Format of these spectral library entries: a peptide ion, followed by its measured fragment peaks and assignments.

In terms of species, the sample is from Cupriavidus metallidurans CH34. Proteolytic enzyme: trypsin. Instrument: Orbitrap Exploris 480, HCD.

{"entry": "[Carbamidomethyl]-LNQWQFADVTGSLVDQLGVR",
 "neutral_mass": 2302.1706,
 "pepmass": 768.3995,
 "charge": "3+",
 "mz": [159.077,159.092,169.097,171.113,171.149,173.129,175.119,183.115,183.149,185.128,185.164,187.107,187.143,198.125,201.124,211.145,215.103,215.137,225.124,226.119,228.097,228.135,229.118,240.134,242.151,254.150,272.127,285.155,299.172,327.205,331.210,334.142,385.202,408.228,413.213,444.297,454.229,555.320,572.351,599.295,662.314,687.382,727.347,751.378,775.406,786.448,788.429,874.424,890.412,891.472,899.525,946.439,968.493,986.549,987.536,1003.504,1043.586,1045.568,1060.495,1062.527,1126.597,1144.647,1145.631,1234.612],
 "ab": [209,242,175,186,193,281,605,105,155,308,197,146,104,122,245,280,170,146,175,109,114,117,133,249,258,156,104,167,159,103,288,171,99,123,610,100,137,167,386,373,131,718,512,131,164,999,114,280,157,106,348,119,102,553,307,126,688,181,175,121,133,563,191,167],
 "ion": ["int(TG)","imm W","","b(1)","","int(VT-CO)","y(1)","int(VT-H2O)","","","","int(DV-CO)","","","int(VT)","","int(DV)","","","","","","","","int(QL)","","","b(2)","int(QLG)","","y(3)","int(FAD)","","","b(3)","y(4)","","y(5)-NH3","y(5)","b(4)","","y(6)","b(5)","","","y(7)","","b(6)","","","y(8)","","","y(9)","","","y(10)","","b(8)","","","y(11)","",""]}
Assignment confidence: 90%

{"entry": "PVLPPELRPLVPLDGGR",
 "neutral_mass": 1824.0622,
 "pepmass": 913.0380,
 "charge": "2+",
 "mz": [158.091,169.134,175.119,186.123,197.128,211.144,254.126,273.011,277.105,289.162,294.181,300.151,308.797,310.212,324.156,338.202,397.968,407.267,518.263,576.307,596.860,614.333,614.860,701.392,714.466,728.419,737.917,749.924,758.434,760.822,814.978,815.473,855.536,865.019,879.938,885.529,902.550,904.036,904.533,919.420,923.533,947.982,1210.659,1211.735,1227.738,1341.700,1359.744,1401.778,1421.928,1438.894,1455.824,1456.798,1498.851,1536.912,1612.940,1668.962,1670.023],
 "ab": [26,182,147,25,335,55,30,26,24,999,67,29,28,116,42,26,23,31,27,30,115,88,24,33,25,42,38,318,277,26,55,60,33,28,33,44,73,55,118,39,199,29,38,62,44,33,45,103,40,35,42,38,171,492,30,44,34],
 "ion": ["y(1)-NH3","a(2)","y(1)","","b(2)","int(LP)","","","","y(3)","","","","b(3)","int(PPE)","","","b(4)","","","y(11)^2","y(6)","","y(13)-NH3^2","","","","y(14)-NH3^2","y(14)^2","","y(15)^2","y(15)^2 iso1","","","","b(8)-NH3","b(8)","precursor-H2O^2","precursor-NH3^2","","y(9)","","","b(11)","","","","y(13)-NH3","","","","","y(14)-NH3","b(14)","","",""]}
Assignment confidence: 99%

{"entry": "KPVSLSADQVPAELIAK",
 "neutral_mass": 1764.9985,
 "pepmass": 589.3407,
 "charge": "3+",
 "mz": [157.097,157.134,159.076,159.092,159.112,169.097,169.134,172.072,175.119,185.165,187.071,187.108,187.144,195.149,197.129,200.139,201.123,204.134,217.097,218.150,223.144,225.160,229.118,235.108,244.094,260.197,263.102,265.637,298.140,302.097,319.161,320.125,325.223,331.235,371.229,383.230,411.225,411.675,418.231,433.216,444.317,496.312,517.299,524.308,525.331,530.269,532.949,594.368,612.372,644.402,645.391,683.407,701.422,741.451,752.405,757.396,762.872,798.426,815.471,823.409,894.006,909.489,926.498,1015.509],
 "ab": [97,83,131,146,143,161,153,85,238,87,166,105,94,138,139,102,162,228,101,151,120,77,136,186,125,209,170,160,464,148,445,87,102,136,535,75,493,78,239,147,131,76,183,174,152,551,143,88,120,129,85,183,108,999,109,87,76,299,115,93,143,109,592,112],
 "ion": ["","","","","","","","","","","","","","","","y(2)-H2O","y(2)-NH3","","","y(2)","","","","","","","","","int(PAE)","","","","b(3)","y(3)","y(7)^2","","int(PAEL)","","","","y(4)","","","int(PAELI)","","","","","b(6)","y(6)","","b(7)","","y(7)","","","","b(8)","","","","","b(9)",""]}
Assignment confidence: 99%

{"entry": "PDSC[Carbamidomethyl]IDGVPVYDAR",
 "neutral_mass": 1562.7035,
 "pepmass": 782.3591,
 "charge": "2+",
 "mz": [173.129,175.119,181.060,183.113,185.093,187.106,188.104,199.072,200.103,201.124,213.087,216.098,228.135,246.155,248.070,270.145,271.140,282.181,297.156,300.119,311.172,315.166,328.115,339.166,342.176,371.194,377.222,380.192,381.177,398.203,399.189,416.213,427.183,442.136,460.149,488.258,497.270,505.278,616.288,618.257,688.261,717.327,720.368,748.402,786.356,812.408,863.427,876.459,883.442,962.497,963.512,982.522,991.484,1049.528,1051.525,1095.596,1104.575,1148.583,1149.604,1249.638,1264.584,1348.701,1352.641,1466.652],
 "ab": [66,60,114,45,72,47,54,81,81,150,174,999,81,275,51,73,61,61,55,110,44,160,67,42,55,53,65,40,41,298,75,125,94,46,120,53,61,90,78,52,42,68,344,153,45,149,321,227,124,118,41,161,255,355,71,74,124,106,72,128,45,60,47,40],
 "ion": ["","y(1)","","","a(2)","","","","","","b(2)","","","y(2)","","","","","","b(3)","","","","","","","","","","","","","","b(4)-H2O","b(4)","","","","","","b(6)","","y(6)","","","","","y(8)","","","","","y(9)","","","","y(10)","","","","","","","y(13)"]}
Assignment confidence: 99%